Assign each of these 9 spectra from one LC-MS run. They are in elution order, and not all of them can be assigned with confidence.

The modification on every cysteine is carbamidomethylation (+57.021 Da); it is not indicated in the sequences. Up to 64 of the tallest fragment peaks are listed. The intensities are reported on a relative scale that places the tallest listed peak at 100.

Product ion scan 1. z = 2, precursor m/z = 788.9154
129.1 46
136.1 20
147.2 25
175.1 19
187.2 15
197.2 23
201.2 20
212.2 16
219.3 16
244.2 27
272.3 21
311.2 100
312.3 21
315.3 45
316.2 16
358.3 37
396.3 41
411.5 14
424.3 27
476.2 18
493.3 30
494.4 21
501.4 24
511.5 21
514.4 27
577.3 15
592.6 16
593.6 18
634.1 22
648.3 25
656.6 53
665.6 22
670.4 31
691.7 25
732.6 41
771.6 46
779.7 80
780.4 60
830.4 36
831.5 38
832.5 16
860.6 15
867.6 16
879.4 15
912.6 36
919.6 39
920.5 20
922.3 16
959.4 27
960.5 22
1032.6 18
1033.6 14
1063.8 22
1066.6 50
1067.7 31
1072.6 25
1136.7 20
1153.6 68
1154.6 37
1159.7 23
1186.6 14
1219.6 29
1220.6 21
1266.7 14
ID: (+26.02)-IGNLSFQNYRPNK
Certainty: 70%
Observed mass: 1575.816 Da
Peak assignments: 129.1 y1-H2O, 136.1 immonium Y, 147.2 y1, 197.2 b2, 244.2 y2-NH3, 311.2 b3, 358.3 y3, 396.3 y6++ or a4, 424.3 b4, 493.3 b5-H2O, 511.5 b5, 514.4 y4, 577.3 y9++, 634.1 y10++, 779.7 prec-H2O++, 919.6 y7, 920.5 y7 M+1, 1066.6 y8, 1067.7 y8 M+1, 1153.6 y9, 1154.6 y9 M+1, 1219.6 b10, 1220.6 b10 M+1, 1266.7 y10

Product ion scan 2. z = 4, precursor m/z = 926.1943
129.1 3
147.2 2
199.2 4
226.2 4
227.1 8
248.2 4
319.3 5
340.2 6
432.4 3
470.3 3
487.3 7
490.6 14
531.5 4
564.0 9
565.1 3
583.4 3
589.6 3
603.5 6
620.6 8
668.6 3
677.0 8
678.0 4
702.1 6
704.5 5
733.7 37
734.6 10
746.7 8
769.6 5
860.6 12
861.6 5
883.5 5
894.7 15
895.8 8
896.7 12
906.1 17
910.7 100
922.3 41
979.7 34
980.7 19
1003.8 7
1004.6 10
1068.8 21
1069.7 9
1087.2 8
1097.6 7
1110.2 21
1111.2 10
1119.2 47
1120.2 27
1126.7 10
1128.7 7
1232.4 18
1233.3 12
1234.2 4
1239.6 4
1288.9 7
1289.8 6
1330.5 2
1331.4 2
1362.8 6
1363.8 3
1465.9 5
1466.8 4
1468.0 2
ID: KPEDIGAGDQGHM(+15.99)FGYATDETPELM(+15.99)PLTHVLATK
Certainty: 70%
Observed mass: 3700.748 Da
Peak assignments: 129.1 y1-H2O, 147.2 y1, 226.2 b2, 248.2 y2, 319.3 y3, 432.4 y4, 470.3 b4, 490.6 y9++, 531.5 y5, 564.0 y10++, 583.4 b5, 603.5 b12++, 620.6 y11++, 668.6 y6, 677.0 b13++, 733.7 y13++, 769.6 y7, 860.6 b16++, 883.5 b9, 906.1 y16++, 979.7 y9, 980.7 y9 M+1, 1068.8 b20++, 1110.2 b21-H2O++, 1119.2 b21++, 1126.7 y10, 1232.4 b23++, 1239.6 y11, 1288.9 b24++, 1465.9 y13, 1466.8 y13 M+1

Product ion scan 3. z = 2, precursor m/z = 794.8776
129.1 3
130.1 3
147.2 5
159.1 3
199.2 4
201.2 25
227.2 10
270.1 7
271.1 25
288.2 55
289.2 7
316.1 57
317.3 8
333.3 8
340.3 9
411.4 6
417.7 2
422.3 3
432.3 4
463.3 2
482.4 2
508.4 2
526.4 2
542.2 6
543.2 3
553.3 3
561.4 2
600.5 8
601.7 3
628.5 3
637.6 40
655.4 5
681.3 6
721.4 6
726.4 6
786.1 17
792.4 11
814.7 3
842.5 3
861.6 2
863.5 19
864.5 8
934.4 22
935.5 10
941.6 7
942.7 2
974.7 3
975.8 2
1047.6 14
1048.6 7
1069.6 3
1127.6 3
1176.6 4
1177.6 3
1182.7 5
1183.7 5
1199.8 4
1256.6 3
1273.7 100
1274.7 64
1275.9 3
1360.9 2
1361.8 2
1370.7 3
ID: (+42.01)-WSPELAAACEVWK
Certainty: 90%
PTMs: acetylation on the N-terminus; Precursor error: +0.9 ppm; Observed mass: 1587.741 Da
Peak assignments: 129.1 y1-H2O, 147.2 y1, 159.1 immonium W, 201.2 a1, 288.2 a2, 316.1 b2, 333.3 y2, 432.3 y3, 542.2 b4, 543.2 b4 M+1, 561.4 y4, 637.6 y11++, 655.4 b5, 721.4 y5, 726.4 b6, 786.1 prec-H2O++, 792.4 y6, 863.5 y7, 864.5 y7 M+1, 934.4 y8, 935.5 y8 M+1, 1047.6 y9, 1048.6 y9 M+1, 1176.6 y10, 1177.6 y10 M+1, 1273.7 y11, 1274.7 y11 M+1

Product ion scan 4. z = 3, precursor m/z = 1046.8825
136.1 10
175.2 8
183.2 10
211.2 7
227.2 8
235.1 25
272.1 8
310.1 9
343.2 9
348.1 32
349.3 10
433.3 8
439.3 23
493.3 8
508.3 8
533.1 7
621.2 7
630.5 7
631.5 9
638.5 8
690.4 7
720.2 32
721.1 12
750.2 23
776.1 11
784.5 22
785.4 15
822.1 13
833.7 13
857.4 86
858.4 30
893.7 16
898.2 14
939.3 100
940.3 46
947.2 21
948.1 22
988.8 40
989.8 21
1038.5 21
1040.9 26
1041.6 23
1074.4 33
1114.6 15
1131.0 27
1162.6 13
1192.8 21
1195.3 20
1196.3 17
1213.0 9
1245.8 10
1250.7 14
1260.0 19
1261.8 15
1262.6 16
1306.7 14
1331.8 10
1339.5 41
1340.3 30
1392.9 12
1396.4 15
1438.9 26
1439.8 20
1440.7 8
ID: YAIICQENGLVPIVEPEVLTDGSHDIKK at M+1
Certainty: 85%
PTMs: only the fixed ones; Observed mass: 3137.626 Da (M+1 peak)
Peak assignments: 136.1 immonium Y, 235.1 b2, 348.1 b3, 433.3 a4, 621.2 b5, 720.2 y13++, 784.5 y7 or y14++, 939.3 y17++, 988.8 y18++, 1040.9 prec-H2O+++, 1131.0 y21++, 1162.6 b10, 1195.3 y22++, 1261.8 b11, 1339.5 y24++, 1438.9 y13, 1439.8 y13 M+1

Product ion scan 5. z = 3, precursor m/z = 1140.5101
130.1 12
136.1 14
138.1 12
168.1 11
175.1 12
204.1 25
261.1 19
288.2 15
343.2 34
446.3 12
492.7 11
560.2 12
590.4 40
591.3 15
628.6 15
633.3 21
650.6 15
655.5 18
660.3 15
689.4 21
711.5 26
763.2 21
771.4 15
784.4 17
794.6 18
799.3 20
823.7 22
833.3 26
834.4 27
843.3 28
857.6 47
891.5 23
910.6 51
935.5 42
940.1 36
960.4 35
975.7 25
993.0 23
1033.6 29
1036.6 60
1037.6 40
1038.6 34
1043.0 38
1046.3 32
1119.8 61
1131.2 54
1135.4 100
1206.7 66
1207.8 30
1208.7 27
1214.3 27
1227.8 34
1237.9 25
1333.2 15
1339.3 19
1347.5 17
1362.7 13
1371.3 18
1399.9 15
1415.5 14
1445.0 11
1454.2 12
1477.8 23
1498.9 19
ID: IHYM(+15.99)APNIYCCGAGTAADTEAVTDMVSSQLR at M+1
Certainty: 80%
Could also be: IH(+15.99)YMAPNIYCCGAGTAADTEAVTDMVSSQLR at M+1 - 5%
Positional isomers that this scan does not fully resolve.
Observed mass: 3418.508 Da (M+1 peak)
Peak assignments (best match): 136.1 immonium Y, 175.1 y1, 288.2 y2, 560.2 b9++, 590.4 y5, 591.3 y5 M+1, 689.4 y6, 784.4 b13++, 843.3 b7, 935.5 y8, 1033.6 b19-H2O++, 1036.6 y9, 1037.6 y9 M+1, 1206.7 y11, 1207.8 y11 M+1, 1415.5 b26++

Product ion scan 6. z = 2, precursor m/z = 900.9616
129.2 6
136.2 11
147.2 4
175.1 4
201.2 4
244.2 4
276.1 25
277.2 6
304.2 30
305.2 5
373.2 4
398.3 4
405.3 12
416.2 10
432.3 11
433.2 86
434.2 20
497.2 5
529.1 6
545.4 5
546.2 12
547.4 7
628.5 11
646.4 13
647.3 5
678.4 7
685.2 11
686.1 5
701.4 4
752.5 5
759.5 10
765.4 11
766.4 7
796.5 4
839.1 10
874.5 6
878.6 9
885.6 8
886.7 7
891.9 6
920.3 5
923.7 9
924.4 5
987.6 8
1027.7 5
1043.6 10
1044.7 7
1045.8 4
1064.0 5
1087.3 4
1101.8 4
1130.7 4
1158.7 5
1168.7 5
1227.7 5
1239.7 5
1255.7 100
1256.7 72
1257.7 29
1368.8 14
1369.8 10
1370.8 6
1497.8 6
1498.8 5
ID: (+26.02)-NYELPDGQVITIGAER
Certainty: 80%
Observed mass: 1799.909 Da
Peak assignments: 136.2 immonium Y, 175.1 y1, 276.1 a2, 304.2 y2 or b2, 405.3 a3, 416.2 b3-NH3, 432.3 y4, 433.2 b3, 434.2 b3 M+1, 529.1 b4-NH3, 545.4 y5, 546.2 b4, 628.5 y12++, 646.4 y6, 647.3 y6 M+1, 685.2 y13++, 759.5 y7, 891.9 prec-H2O++, 1043.6 y10, 1044.7 y10 M+1, 1158.7 y11, 1239.7 b11-NH3, 1255.7 y12, 1368.8 y13

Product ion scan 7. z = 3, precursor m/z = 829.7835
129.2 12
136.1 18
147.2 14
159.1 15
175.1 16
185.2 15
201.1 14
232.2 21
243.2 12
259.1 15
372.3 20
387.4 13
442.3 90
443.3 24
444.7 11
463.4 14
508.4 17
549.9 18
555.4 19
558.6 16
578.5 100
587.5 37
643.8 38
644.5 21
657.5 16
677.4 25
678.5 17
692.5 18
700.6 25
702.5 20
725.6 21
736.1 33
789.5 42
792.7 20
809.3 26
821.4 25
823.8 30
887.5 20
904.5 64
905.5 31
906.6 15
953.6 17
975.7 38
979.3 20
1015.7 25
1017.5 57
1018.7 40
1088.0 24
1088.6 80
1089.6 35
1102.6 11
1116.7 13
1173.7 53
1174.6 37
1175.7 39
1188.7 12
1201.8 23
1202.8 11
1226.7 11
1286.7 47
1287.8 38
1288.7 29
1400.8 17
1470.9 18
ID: (+42.01)-RSVYEPLQTGLIAIDSM(+15.99)IPIGR
Certainty: 30%
Observed mass: 2486.329 Da
Peak assignments: 136.1 immonium Y, 175.1 y1, 232.2 y2, 442.3 y4, 443.3 y4 M+1, 508.4 b8++, 555.4 y5, 587.5 b10++, 643.8 b11++, 677.4 b5, 700.6 b12++, 702.5 y6, 736.1 b13++, 789.5 y7, 792.7 b14++, 823.8 prec-H2O+++, 887.5 b7, 904.5 y8, 905.5 y8 M+1, 1015.7 b8, 1017.5 y9, 1018.7 y9 M+1, 1088.6 y10, 1089.6 y10 M+1, 1116.7 b9, 1173.7 b10, 1174.6 b10 M+1, 1201.8 y11, 1202.8 y11 M+1, 1286.7 b11, 1287.8 b11 M+1, 1470.9 b13

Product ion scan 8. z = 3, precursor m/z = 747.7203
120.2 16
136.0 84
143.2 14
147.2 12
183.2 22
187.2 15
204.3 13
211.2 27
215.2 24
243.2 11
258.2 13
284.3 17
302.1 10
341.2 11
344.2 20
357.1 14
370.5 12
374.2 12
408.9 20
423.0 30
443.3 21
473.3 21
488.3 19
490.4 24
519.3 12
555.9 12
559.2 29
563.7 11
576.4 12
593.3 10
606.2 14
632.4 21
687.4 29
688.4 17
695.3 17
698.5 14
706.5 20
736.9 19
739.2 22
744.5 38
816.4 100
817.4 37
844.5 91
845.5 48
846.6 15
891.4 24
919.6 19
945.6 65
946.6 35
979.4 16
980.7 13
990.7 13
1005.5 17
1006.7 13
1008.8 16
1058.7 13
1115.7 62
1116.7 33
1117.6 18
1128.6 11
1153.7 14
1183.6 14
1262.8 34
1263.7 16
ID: (+26.02)-LAYGGAQEYFGITPDLTTLGK
Certainty: 80%
Observed mass: 2240.139 Da
Peak assignments: 120.2 immonium F, 136.0 immonium Y, 147.2 y1, 183.2 a2, 204.3 y2, 211.2 b2, 374.2 b3, 423.0 y8++, 473.3 y9++, 488.3 b5, 519.3 y5, 559.2 b6, 563.7 b10++, 632.4 y6, 687.4 b7, 688.4 b7 M+1, 816.4 b8, 817.4 b8 M+1, 844.5 y8, 845.5 y8 M+1, 945.6 y9, 946.6 y9 M+1, 979.4 b9, 1058.7 y10, 1115.7 y11, 1116.7 y11 M+1, 1183.6 b11, 1262.8 y12, 1263.7 y12 M+1

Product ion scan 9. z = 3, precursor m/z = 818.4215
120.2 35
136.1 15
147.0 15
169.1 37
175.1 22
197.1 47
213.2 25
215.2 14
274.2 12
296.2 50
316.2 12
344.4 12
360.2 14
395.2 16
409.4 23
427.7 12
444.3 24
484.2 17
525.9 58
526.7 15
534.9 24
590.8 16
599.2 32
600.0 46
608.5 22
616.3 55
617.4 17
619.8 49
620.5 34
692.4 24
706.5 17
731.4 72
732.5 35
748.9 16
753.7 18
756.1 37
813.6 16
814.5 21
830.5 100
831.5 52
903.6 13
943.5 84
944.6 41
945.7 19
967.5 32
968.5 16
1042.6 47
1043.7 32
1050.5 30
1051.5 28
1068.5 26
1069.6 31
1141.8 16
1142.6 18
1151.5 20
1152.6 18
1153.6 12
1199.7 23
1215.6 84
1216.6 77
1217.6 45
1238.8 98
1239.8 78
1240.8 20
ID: (+42.01)-RM(+15.99)PTFFETFPVVLVDGDGIVR
Certainty: 50%
Observed mass: 2452.243 Da
Peak assignments: 120.2 immonium F, 175.1 y1, 274.2 y2, 444.3 y4, 484.2 b7++, 534.9 b8++, 608.5 b9++, 616.3 y6, 617.4 y6 M+1, 619.8 y12++, 706.5 b11++, 731.4 y7, 732.5 y7 M+1, 756.1 b12++, 830.5 y8, 831.5 y8 M+1, 943.5 y9, 944.6 y9 M+1, 967.5 b7, 968.5 b7 M+1, 1042.6 y10, 1043.7 y10 M+1, 1050.5 b8-H2O, 1068.5 b8, 1141.8 y11, 1215.6 b9, 1216.6 b9 M+1, 1238.8 y12, 1239.8 y12 M+1

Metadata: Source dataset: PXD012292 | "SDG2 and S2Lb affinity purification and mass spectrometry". The sample was sourced from Arabidopsis thaliana. Affinity purification-mass spectrometry was used to identify proteins interacting with the Arabidopsis histone H3K4 methyltransferase SDG2 and the COMPASS-like subunit S2Lb. Immunoprecipitates from myc-SDG2 and S2Lb-GFP expressing seedlings were compared with wild-type seedling controls across biological replicates. Sample conditions: material: seedlings; time: 10 days old. For digestion, trypsin was used. The instrument in this experiment was Orbitrap Fusion. MS2 resolution: low (0.5 m/z tolerance).